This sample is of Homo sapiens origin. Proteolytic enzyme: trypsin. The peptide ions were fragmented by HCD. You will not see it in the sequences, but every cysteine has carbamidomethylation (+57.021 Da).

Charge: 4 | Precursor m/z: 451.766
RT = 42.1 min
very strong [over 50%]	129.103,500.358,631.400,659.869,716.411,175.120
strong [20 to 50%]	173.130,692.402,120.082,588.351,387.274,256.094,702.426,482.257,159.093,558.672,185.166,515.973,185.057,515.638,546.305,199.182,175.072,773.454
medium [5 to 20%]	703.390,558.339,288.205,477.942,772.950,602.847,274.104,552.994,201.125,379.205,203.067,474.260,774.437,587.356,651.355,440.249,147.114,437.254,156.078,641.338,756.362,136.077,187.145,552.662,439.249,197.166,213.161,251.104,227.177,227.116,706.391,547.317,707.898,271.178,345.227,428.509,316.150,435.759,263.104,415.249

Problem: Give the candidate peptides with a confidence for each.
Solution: MKIINLKLERFQDR
ID confidence: near certain

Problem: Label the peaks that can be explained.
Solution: 175.120 [y1], 482.257 [y7++], 546.305 [y8++], 602.847 [y9++], 659.869 [y10++], 440.249 [y10+++], 716.411 [y11++], 477.942 [y11+++], 772.950 [y12++], 515.638 [y12+++], 558.339 [y13+++], 651.355 [y10-NH3++], 707.898 [y11-NH3++], 120.082 [immonium F], 515.973 [y12+++ isotope], 558.672 [y13+++ isotope], 773.454 [y12++ isotope]

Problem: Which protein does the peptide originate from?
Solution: Sodium channel regulatory subunit beta-2 (SCN2B, O60939), residues 85 to 98.

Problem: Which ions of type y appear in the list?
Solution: y1, y7, y8, y9, y10, y11, y12 and y13.

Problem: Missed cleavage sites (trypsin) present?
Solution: The enzyme failed to cut after K2, K7 and R10, giving a count of 3.